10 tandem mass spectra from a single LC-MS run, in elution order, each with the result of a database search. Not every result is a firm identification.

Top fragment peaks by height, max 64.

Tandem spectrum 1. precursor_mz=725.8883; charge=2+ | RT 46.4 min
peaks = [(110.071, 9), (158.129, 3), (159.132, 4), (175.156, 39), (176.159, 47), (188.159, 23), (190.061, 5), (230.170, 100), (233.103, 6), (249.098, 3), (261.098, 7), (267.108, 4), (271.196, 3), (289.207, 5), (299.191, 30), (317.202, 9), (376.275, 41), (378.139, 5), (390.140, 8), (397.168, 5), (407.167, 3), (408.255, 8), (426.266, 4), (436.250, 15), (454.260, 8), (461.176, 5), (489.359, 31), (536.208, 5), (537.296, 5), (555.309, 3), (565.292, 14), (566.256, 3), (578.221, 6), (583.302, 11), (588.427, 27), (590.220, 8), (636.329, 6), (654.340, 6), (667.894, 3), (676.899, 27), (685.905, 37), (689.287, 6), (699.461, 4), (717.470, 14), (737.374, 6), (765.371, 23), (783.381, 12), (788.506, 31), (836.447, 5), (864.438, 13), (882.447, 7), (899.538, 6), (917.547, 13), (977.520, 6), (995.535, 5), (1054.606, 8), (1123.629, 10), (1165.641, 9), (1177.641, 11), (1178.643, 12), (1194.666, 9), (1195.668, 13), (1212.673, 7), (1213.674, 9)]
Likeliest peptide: [TMT6plex]-S[Phospho]HEAEVLK[TMT6plex]
Probability: 0.99
Competing matches: none
Molecular formula: C55[13C]8H106N13[15N]2O21P
Monoisotopic mass: 1449.7634 Da
Peak identities:
  376.275 y1 +K[TMT6plex]
  489.359 y2 +L
  588.427 y3 +V
  717.470 y4 +E
  788.506 y5 +A
  917.547 y6 +E
  1054.606 y7 +H
  397.168 b1 +[TMT6plex]-S[Phospho]
  699.461 y4-H2O
  899.538 y6-H2O
  436.250 b2-H3PO4
  565.292 b3-H3PO4
  636.329 b4-H3PO4
  765.371 b5-H3PO4
  864.438 b6-H3PO4
  977.520 b7-H3PO4
  676.899 precursor-H3PO4++
  110.071 immonium H
  230.170 cleaved tag

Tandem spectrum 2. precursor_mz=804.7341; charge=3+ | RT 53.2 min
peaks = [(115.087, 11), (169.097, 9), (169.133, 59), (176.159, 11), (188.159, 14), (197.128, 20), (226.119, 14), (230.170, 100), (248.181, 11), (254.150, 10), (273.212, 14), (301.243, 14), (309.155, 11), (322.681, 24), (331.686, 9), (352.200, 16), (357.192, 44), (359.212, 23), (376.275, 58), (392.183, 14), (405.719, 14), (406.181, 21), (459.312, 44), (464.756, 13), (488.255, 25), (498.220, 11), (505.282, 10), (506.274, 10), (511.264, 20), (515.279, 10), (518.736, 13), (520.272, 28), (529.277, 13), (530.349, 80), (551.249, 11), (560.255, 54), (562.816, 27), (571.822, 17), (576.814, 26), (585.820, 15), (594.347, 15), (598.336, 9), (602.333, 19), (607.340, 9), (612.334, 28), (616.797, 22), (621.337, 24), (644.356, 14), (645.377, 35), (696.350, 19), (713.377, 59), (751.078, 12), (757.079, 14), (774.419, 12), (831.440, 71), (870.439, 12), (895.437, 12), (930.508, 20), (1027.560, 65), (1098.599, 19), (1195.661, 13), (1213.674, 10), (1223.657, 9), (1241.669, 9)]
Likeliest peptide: [TMT6plex]-EERS[Phospho]PQTLAPVGEDAM[Oxidation]K[TMT6plex]
Probability: 0.99
Competing matches: none
Molecular formula: C93[13C]8H169N24[15N]2O37PS
Monoisotopic mass: 2411.1809 Da
Peak identities:
  376.275 y1 +K[TMT6plex]
  594.347 y3 +AM[Oxidation]
  895.437 y6 +GED
  359.212 b1 +[TMT6plex]-E
  488.255 b2 +E
  644.356 b3 +R
  322.681 b3++
  406.181 b4++ +S[Phospho]
  518.736 b6++ +PQ
  459.312 y2-CH4SO
  530.349 y3-CH4SO
  645.377 y4-CH4SO
  774.419 y5-CH4SO
  831.440 y6-CH4SO
  930.508 y7-CH4SO
  1027.560 y8-CH4SO
  1098.599 y9-CH4SO
  713.377 b4-H3PO4
  357.192 b4-H3PO4++
  405.719 b5-H3PO4++
  520.272 b7-H3PO4++
  560.255 b7-H2O++
  576.814 b8-H3PO4++
  616.797 b8-H2O++
  1223.657 b9-H3PO4
  612.334 b9-H3PO4++
  254.150 int. PVG
  498.220 int. PVGED
  230.170 cleaved tag

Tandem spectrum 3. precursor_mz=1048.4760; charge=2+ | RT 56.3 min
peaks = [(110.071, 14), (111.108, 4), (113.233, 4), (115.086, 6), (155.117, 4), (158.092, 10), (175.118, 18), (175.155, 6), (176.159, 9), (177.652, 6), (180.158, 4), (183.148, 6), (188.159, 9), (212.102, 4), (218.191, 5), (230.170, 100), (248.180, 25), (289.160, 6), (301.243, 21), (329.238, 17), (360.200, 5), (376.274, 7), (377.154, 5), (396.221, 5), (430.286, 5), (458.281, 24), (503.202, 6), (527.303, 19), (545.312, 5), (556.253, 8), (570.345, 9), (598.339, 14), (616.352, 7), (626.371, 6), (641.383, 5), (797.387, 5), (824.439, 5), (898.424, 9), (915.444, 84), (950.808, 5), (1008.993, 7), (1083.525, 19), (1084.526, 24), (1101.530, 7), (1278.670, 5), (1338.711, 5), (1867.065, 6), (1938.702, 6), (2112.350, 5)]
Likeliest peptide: [TMT6plex]-VES[Phospho]AAGGGAGDPLGGAC[Carbamidomethyl]AGGR
Probability: 0.90
Competing matches: none
Molecular formula: C78[13C]4H136N26[15N]O33PS
Monoisotopic mass: 2094.9357 Da
Peak identities:
  175.118 y1 +R
  289.160 y3 +GG
  360.200 y4 +A
  915.444 y10
  329.238 b1 +[TMT6plex]-V
  458.281 b2 +E
  158.092 y1-NH3
  503.202 y5-NH3
  898.424 y10-NH3
  527.303 b3-H3PO4
  598.339 b4-H3PO4
  1083.525 b11-H3PO4
  301.243 a1
  430.286 a2
  396.221 int. PLGGA
  556.253 int. PLGGAC[Carbamidomethyl]
  230.170 cleaved tag
  1084.526 b11-H3PO4 isotope

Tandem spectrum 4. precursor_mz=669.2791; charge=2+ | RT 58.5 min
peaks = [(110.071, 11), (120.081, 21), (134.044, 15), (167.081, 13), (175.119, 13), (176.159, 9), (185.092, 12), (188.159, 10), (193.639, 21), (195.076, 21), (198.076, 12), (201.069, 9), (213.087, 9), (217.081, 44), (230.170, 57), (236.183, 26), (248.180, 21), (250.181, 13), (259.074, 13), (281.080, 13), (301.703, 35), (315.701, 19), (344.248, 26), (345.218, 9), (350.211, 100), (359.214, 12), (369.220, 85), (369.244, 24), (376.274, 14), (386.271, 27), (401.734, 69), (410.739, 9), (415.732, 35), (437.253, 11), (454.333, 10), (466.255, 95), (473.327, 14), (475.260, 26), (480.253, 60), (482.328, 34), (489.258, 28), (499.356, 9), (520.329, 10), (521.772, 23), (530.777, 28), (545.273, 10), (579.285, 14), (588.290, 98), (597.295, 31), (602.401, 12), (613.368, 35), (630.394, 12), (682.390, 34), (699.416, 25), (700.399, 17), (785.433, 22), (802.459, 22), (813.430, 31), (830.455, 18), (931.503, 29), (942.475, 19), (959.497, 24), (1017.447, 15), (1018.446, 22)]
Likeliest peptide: [TMT6plex]-RLMS[Phospho]MEM[Oxidation]D
Probability: 0.99
Competing matches: none
Molecular formula: C47[13C]4H90N12[15N]O20PS3
Monoisotopic mass: 1336.5429 Da
Peak identities:
  134.044 y1 +D
  281.080 y2 +M[Oxidation]
  386.271 b1 +[TMT6plex]-R
  499.356 b2 +L
  630.394 b3 +M
  217.081 y2-CH4SO
  482.328 b2-NH3
  613.368 b3-NH3
  699.416 b4-H3PO4
  350.211 b4-H3PO4++
  830.455 b5-H3PO4
  415.732 b5-H3PO4++
  959.497 b6-H3PO4
  480.253 b6-H3PO4++
  602.401 a3
  230.170 cleaved tag

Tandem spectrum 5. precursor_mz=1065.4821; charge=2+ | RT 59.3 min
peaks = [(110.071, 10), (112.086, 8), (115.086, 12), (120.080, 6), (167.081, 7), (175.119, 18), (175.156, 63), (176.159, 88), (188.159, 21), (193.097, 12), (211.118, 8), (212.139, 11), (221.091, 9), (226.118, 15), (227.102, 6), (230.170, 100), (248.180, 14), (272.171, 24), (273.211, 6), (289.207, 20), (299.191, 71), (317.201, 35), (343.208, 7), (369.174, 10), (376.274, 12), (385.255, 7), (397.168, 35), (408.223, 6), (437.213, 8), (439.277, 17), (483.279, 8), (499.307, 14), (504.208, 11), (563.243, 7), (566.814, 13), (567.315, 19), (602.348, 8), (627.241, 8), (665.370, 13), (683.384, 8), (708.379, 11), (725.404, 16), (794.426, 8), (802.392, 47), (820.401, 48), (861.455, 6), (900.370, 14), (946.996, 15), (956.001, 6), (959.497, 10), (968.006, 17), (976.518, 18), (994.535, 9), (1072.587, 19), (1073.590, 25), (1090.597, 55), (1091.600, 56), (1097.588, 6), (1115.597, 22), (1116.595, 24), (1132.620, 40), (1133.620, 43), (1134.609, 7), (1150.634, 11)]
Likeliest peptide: [TMT6plex]-S[Phospho]PSFGDPQLS[Phospho]PEARPR
Probability: 0.90
Competing matches: [TMT6plex]-SPS[Phospho]FGDPQLS[Phospho]PEARPR, 0.05
Molecular formula: C83[13C]4H139N24[15N]O33P2
Monoisotopic mass: 2128.9547 Da
Peak identities (best match):
  175.119 y1 +R
  272.171 y2 +P
  499.307 y4 +AR
  725.404 y6 +PE
  397.168 b1 +[TMT6plex]-S[Phospho]
  900.370 b6
  708.379 y6-NH3
  794.426 y7-H3PO4
  1132.620 y10-H3PO4
  566.814 y10-H3PO4++
  483.279 b3-H3PO4
  563.243 b3-H2O
  802.392 b6-H3PO4
  369.174 a1
  504.208 int. PSFGD
  112.086 immonium R-NH3
  120.080 immonium F
  230.170 cleaved tag
  1133.620 y10-H3PO4 isotope

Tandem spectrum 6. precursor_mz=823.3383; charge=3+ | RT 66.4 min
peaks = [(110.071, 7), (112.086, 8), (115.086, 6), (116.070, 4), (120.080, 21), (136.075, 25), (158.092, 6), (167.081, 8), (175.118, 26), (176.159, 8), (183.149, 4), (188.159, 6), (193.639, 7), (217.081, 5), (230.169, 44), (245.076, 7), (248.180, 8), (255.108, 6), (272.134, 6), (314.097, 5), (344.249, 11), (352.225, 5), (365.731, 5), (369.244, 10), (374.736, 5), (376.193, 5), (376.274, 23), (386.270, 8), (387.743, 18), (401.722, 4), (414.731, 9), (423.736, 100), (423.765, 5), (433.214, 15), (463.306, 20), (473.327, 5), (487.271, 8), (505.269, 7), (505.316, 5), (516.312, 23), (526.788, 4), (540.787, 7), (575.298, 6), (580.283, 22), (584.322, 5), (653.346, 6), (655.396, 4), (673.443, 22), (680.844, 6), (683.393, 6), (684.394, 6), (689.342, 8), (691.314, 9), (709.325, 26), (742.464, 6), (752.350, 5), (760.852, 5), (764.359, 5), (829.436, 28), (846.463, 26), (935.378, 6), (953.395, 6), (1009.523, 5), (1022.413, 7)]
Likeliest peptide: [TMT6plex]-RFPTDYAS[Phospho]TS[Phospho]EDEFGSNR
Probability: 0.80
Competing matches: [TMT6plex]-RFPTDYAST[Phospho]S[Phospho]EDEFGSNR, 0.10; [TMT6plex]-RFPTDYAS[Phospho]T[Phospho]SEDEFGSNR, 0.05
Peak identities (best match):
  175.118 y1 +R
  376.193 y3 +SN
  433.214 y4 +G
  580.283 y5 +F
  709.325 y6 +E
  953.395 y8 +ED
  386.270 b1 +[TMT6plex]-R
  193.639 b1++
  846.463 b5
  423.736 b5++
  1009.523 b6 +Y
  505.269 b6++
  540.787 b7++ +A
  158.092 y1-NH3
  272.134 y2-NH3
  691.314 y6-H2O
  935.378 y8-H2O
  1022.413 y9-H3PO4
  516.312 b2-NH3
  829.436 b5-NH3
  414.731 b5-H2O++
  575.298 b8-H3PO4++
  217.081 int. TD
  245.076 int. ED
  112.086 immonium R-NH3
  120.080 immonium F
  136.075 immonium Y
  230.169 cleaved tag

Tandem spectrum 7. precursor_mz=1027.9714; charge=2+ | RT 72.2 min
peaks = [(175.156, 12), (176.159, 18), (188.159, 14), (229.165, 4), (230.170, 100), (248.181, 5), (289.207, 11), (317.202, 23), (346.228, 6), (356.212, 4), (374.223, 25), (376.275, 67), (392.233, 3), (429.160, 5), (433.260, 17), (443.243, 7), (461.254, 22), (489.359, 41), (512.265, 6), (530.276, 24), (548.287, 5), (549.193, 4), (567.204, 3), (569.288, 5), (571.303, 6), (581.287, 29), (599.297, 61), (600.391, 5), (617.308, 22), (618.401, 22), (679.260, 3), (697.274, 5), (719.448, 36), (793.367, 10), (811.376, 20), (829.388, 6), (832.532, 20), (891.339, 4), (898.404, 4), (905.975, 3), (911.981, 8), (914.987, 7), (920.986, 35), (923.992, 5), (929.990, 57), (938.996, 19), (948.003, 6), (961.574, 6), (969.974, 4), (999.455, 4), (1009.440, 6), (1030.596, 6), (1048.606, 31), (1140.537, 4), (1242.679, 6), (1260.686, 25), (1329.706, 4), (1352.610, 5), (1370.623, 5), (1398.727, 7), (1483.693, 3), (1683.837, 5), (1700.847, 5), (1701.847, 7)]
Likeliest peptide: [TMT6plex]-SGSSS[Phospho]PDS[Phospho]EITELK[TMT6plex]
Probability: 0.65
Competing matches: [TMT6plex]-SGSS[Phospho]S[Phospho]PDSEITELK[TMT6plex], 0.20; [TMT6plex]-SGSS[Phospho]SPDS[Phospho]EITELK[TMT6plex], 0.10
Peak identities (best match):
  376.275 y1 +K[TMT6plex]
  489.359 y2 +L
  618.401 y3 +E
  719.448 y4 +T
  832.532 y5 +I
  961.574 y6 +E
  317.202 b1 +[TMT6plex]-S
  374.223 b2 +G
  461.254 b3 +S
  548.287 b4 +S
  600.391 y3-H2O
  1030.596 y7-H3PO4
  1242.679 y9-H3PO4
  356.212 b2-H2O
  443.243 b3-H2O
  530.276 b4-H2O
  617.308 b5-H3PO4
  697.274 b5-H2O
  829.388 b7-H3PO4
  289.207 a1
  346.228 a2
  433.260 a3
  230.170 cleaved tag

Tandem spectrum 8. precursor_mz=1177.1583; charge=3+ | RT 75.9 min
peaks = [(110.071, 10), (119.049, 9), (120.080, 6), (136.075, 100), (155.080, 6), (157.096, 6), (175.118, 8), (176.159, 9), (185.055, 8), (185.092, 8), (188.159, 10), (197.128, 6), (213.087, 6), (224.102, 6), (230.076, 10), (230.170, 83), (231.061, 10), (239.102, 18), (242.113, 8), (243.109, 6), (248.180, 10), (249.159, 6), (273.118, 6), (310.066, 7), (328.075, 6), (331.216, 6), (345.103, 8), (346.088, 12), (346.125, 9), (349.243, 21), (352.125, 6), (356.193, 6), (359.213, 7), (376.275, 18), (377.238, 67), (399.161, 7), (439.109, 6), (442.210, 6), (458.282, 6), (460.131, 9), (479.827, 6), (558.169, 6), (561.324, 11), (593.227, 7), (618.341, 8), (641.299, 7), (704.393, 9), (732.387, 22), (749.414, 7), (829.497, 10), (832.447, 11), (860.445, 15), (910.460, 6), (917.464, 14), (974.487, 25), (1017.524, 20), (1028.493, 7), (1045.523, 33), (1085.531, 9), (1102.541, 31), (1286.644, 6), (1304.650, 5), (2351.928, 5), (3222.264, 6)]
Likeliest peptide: [TMT6plex]-FPSGNQGGAGPSQGSGGGTGGS[Phospho]VYTEDNDDDLYG
Probability: 0.30
Competing matches: [TMT6plex]-FPSGNQGGAGPSQGSGGGT[Phospho]GGSVYTEDNDDDLYG, 0.20; [TMT6plex]-FPSGNQGGAGPSQGSGGGTGGSVYT[Phospho]EDNDDDLYG, 0.15; [TMT6plex]-FPSGNQGGAGPSQGS[Phospho]GGGTGGSVYTEDNDDDLYG, 0.15
Peak identities (best match):
  239.102 y2 +YG
  377.238 b1 +[TMT6plex]-F
  561.324 b3 +PS
  618.341 b4 +G
  732.387 b5 +N
  860.445 b6 +Q
  917.464 b7 +G
  974.487 b8 +G
  1045.523 b9 +A
  1102.541 b10 +G
  1028.493 b9-NH3
  349.243 a1
  704.393 a5
  832.447 a6
  1017.524 a9
  155.080 int. GP
  157.096 int. PS-CO
  185.092 int. PS
  224.102 int. PSG-H2O
  230.076 int. DN
  231.061 int. DD
  242.113 int. PSG
  243.109 int. NQ
  273.118 int. SQG
  345.103 int. DND
  346.088 int. DDD
  346.125 int. TED
  460.131 int. DNDD
  120.080 immonium F
  136.075 immonium Y
  230.170 cleaved tag

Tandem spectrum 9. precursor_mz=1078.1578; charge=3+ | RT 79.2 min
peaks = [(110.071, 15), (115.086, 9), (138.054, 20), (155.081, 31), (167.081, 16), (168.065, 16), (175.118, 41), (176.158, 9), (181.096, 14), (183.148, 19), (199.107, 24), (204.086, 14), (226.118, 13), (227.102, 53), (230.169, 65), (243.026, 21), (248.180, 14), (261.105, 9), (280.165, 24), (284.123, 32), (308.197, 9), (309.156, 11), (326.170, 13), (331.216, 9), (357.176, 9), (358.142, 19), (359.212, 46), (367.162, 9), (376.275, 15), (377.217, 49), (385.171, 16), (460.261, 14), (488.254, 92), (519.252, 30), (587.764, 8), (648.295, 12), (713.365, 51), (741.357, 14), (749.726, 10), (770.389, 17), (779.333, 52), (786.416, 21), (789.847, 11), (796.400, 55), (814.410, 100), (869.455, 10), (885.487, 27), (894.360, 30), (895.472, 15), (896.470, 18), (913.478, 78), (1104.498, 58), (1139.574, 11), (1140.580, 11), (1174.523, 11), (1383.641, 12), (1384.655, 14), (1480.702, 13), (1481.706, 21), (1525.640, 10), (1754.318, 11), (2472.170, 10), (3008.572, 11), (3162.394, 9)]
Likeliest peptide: [TMT6plex]-EEPQTVPEMPGETPPLS[Phospho]PIDMESQER
Probability: 0.99
Competing matches: none
Molecular formula: C131[13C]4H216N32[15N]O52PS2
Monoisotopic mass: 3231.4556 Da
Peak identities:
  175.118 y1 +R
  519.252 y4 +SQE
  648.295 y5 +E
  779.333 y6 +M
  894.360 y7 +D
  1104.498 y9 +PI
  789.847 y13++
  359.212 b1 +[TMT6plex]-E
  488.254 b2 +E
  713.365 b4 +PQ
  814.410 b5 +T
  913.478 b6 +V
  1139.574 b8 +PE
  1383.641 y12-H3PO4
  1480.702 y13-H3PO4
  796.400 b5-H2O
  895.472 b6-H2O
  331.216 a1
  460.261 a2
  786.416 a5
  885.487 a6
  155.081 int. PG
  181.096 int. TP-H2O
  199.107 int. TP
  226.118 int. PQ
  227.102 int. EP
  284.123 int. PGE
  308.197 int. PPL
  326.170 int. VPE
  358.142 int. PEM
  385.171 int. PGET
  230.169 cleaved tag
  1140.580 b8 isotope
  1384.655 y12-H3PO4 isotope
  1481.706 y13-H3PO4 isotope

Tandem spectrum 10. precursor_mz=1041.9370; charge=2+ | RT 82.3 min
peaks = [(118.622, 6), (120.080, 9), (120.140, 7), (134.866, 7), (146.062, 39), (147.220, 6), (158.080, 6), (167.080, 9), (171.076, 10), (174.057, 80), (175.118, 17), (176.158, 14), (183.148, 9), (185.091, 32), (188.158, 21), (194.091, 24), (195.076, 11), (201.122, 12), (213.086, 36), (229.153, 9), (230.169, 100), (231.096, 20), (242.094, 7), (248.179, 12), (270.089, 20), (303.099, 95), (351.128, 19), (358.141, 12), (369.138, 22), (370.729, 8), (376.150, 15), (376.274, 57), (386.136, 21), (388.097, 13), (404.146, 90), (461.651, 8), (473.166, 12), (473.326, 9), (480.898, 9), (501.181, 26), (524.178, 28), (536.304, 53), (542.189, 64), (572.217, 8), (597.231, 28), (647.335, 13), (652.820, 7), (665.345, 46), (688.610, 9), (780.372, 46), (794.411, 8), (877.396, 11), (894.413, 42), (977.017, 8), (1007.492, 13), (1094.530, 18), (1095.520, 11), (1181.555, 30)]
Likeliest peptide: [Acetyl]-METSS[Phospho]MLSSLNDEC[Carbamidomethyl]K[TMT6plex]
Probability: 0.55
Competing matches: [Acetyl]-METS[Phospho]SMLSSLNDEC[Carbamidomethyl]K[TMT6plex], 0.35
Peak identities (best match):
  376.274 y1 +K[TMT6plex]
  536.304 y2 +C[Carbamidomethyl]
  665.345 y3 +E
  780.372 y4 +D
  894.413 y5 +N
  1007.492 y6 +L
  1094.530 y7 +S
  1181.555 y8 +S
  174.057 b1 +[Acetyl]-M
  303.099 b2 +E
  404.146 b3 +T
  647.335 y3-H2O
  386.136 b3-H2O
  473.166 b4-H2O
  146.062 a1
  376.150 a3
  201.122 int. LS
  213.086 int. ET-H2O
  231.096 int. ET
  230.169 cleaved tag

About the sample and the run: Source organism: Homo sapiens. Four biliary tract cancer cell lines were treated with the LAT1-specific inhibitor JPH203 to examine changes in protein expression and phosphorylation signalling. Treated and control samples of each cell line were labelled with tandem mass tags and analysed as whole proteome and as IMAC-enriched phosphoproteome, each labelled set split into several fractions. Sample conditions: strain: KKU-213; material: biliary tract cancer cells; extract: IMAC phosphopeptide enrichment. The protease used was trypsin. MS instrument: Q Exactive.